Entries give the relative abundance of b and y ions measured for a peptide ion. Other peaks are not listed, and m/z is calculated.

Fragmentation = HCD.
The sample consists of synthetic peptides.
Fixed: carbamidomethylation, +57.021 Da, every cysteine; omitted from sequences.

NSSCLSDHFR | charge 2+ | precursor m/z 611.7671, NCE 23
175.119 : 0.09 (y1)
202.082 : 0.38 (b2)
322.187 : 0.18 (y2)
449.145 : 0.08 (b4)
459.246 : 0.19 (y3)
467.714 : 0.08 (y7++)
511.230 : 1.00 (y8++)
554.746 : 0.57 (y9++)
562.229 : 0.15 (b5)
574.273 : 0.17 (y4)
661.305 : 0.61 (y5)
774.389 : 0.37 (y6)
901.347 : 0.15 (b8)
934.420 : 0.41 (y7)
1021.452 : 0.50 (y8)
1048.415 : 0.05 (b9)

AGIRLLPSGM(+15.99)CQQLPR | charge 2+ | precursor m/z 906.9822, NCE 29
175.119 : 0.21 (y1)
272.172 : 0.51 (y2)
385.256 : 0.12 (y3)
398.251 : 0.45 (b4)
511.335 : 0.19 (b5)
595.276 : 0.12 (y10++)
624.419 : 1.00 (b6)
641.373 : 0.12 (y5)
714.858 : 0.19 (b13++)
1189.545 : 0.88 (y10)
1302.629 : 0.13 (y11)
1415.713 : 0.18 (y12)
1541.793 : 0.17 (b14)
1741.920 : 0.12 (y15)

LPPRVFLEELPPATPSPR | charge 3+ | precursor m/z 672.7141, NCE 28
175.119 : 0.05 (y1)
211.144 : 0.10 (b2)
282.187 : 0.01 (b5++)
363.201 : 0.06 (y7++)
411.727 : 1.00 (y8++)
456.257 : 0.03 (y4)
468.269 : 0.02 (y9++)
476.784 : 0.05 (b8++)
541.306 : 0.28 (b9++)
557.304 : 0.03 (y5)
597.848 : 0.07 (b10++)
628.341 : 0.02 (y6)
646.374 : 0.03 (b11++)
710.435 : 0.02 (b6)
725.394 : 0.31 (y7)
822.447 : 0.53 (y8)
903.499 : 0.12 (y16++)
935.531 : 0.02 (y9)
1081.604 : 0.22 (b9)
1194.688 : 0.30 (b10)

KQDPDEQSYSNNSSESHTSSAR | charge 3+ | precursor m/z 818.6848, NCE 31
175.119 : 0.19 (y1)
257.161 : 0.11 (b2)
329.667 : 0.20 (y6++)
372.188 : 1.00 (b3)
373.183 : 0.42 (y7++)
420.220 : 0.45 (y4)
437.704 : 0.13 (y8++)
481.220 : 0.16 (y9++)
521.268 : 0.84 (y5)
524.736 : 0.28 (y10++)
581.758 : 0.25 (y11++)
584.267 : 0.24 (b5)
638.779 : 0.19 (y12++)
658.327 : 0.36 (y6)
682.295 : 0.32 (y13++)
713.310 : 0.19 (b6)
745.359 : 0.56 (y7)
747.311 : 0.09 (b13++)
763.827 : 0.19 (y14++)
807.343 : 0.92 (y15++)
841.369 : 0.25 (b7)
871.372 : 0.14 (y16++)
874.401 : 0.45 (y8)
928.401 : 0.38 (b8)
935.894 : 0.21 (y17++)
961.433 : 0.74 (y9)
1041.933 : 0.84 (y19++)
1048.465 : 0.44 (y10)
1091.464 : 0.40 (b9)
1099.447 : 0.29 (y20++)
1162.508 : 0.29 (y11)
1163.476 : 0.20 (y21++)
1178.496 : 0.13 (b10)
1276.551 : 0.23 (y12)
1292.539 : 0.13 (b11)
1363.583 : 0.33 (y13)

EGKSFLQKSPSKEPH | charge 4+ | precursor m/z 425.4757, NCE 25
156.077 : 0.57 (y1)
187.071 : 0.01 (b2)
191.590 : 0.02 (y3++)
253.130 : 1.00 (y2)
255.637 : 0.11 (y4++)
299.153 : 0.01 (y5++)
303.831 : 0.05 (y8+++)
331.679 : 0.02 (b6++)
346.517 : 0.07 (y9+++)
347.680 : 0.20 (y6++)
382.172 : 0.17 (y3)
384.212 : 0.20 (y10+++)
391.196 : 0.36 (y7++)
395.708 : 0.01 (b7++)
402.198 : 0.01 (b4)
433.235 : 0.05 (y11+++)
439.910 : 0.02 (b12+++)
455.243 : 0.81 (y8++)
462.245 : 0.21 (y12+++)
482.924 : 0.07 (b13+++)
503.272 : 0.14 (b9++)
504.944 : 0.08 (y13+++)
510.267 : 0.66 (y4)
515.275 : 0.14 (b14+++)
519.272 : 0.68 (y9++)
523.951 : 0.28 (y14+++)
549.267 : 0.11 (b5)
551.798 : 0.03 (b10++)
575.814 : 0.16 (y10++)
597.299 : 0.06 (y5)
659.362 : 0.02 (b12++)
662.351 : 0.04 (b6)
692.865 : 0.04 (y12++)
694.352 : 0.17 (y6)
772.409 : 0.05 (b14++)
781.384 : 0.12 (y7)
785.423 : 0.02 (y14++)

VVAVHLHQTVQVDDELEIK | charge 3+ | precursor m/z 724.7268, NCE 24
147.113 : 0.16 (y1)
199.144 : 0.37 (b2)
260.197 : 0.10 (y2)
270.181 : 0.20 (b3)
442.759 : 0.11 (b8++)
493.283 : 0.26 (b9++)
542.817 : 0.20 (b10++)
606.846 : 0.62 (b11++)
656.380 : 0.14 (b12++)
746.393 : 0.12 (y6)
756.452 : 0.15 (b7)
777.394 : 0.15 (y13++)
861.420 : 0.42 (y7)
902.465 : 0.23 (y15++)
952.000 : 0.17 (y16++)
960.488 : 0.28 (y8)
987.518 : 1.00 (y17++)
1037.052 : 0.11 (y18++)
1084.626 : 0.10 (b10)
1088.547 : 0.37 (y9)
1288.663 : 0.16 (y11)

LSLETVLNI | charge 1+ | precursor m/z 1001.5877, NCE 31
201.123 : 1.00 (b2)
246.145 : 0.47 (y2)
443.250 : 0.75 (b4)
544.298 : 0.68 (b5)
643.366 : 0.59 (b6)

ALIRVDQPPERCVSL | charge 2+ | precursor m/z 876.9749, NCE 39
132.102 : 0.06 (y1)
185.128 : 0.23 (b2)
219.134 : 0.04 (y2)
298.213 : 0.04 (b3)
454.314 : 0.17 (b4)
634.334 : 0.13 (y5)
638.362 : 0.08 (b11++)
668.409 : 1.00 (b6)
796.468 : 0.45 (b7)
811.428 : 0.04 (b14++)
860.429 : 0.07 (y7)
957.482 : 0.35 (y8)
1085.541 : 0.33 (y9)
1119.616 : 0.07 (b10)
1200.568 : 0.10 (y10)
1299.636 : 0.08 (y11)

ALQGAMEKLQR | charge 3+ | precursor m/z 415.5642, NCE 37
175.119 : 1.00 (y1)
185.128 : 0.23 (b2)
272.682 : 0.06 (y4++)
303.178 : 0.35 (y2)
402.723 : 0.13 (y6++)
416.262 : 0.95 (y3)
438.242 : 0.16 (y7++)
466.753 : 0.08 (y8++)
544.357 : 0.73 (y4)
673.399 : 0.87 (y5)
804.440 : 0.26 (y6)
875.477 : 0.12 (y7)
932.498 : 0.17 (y8)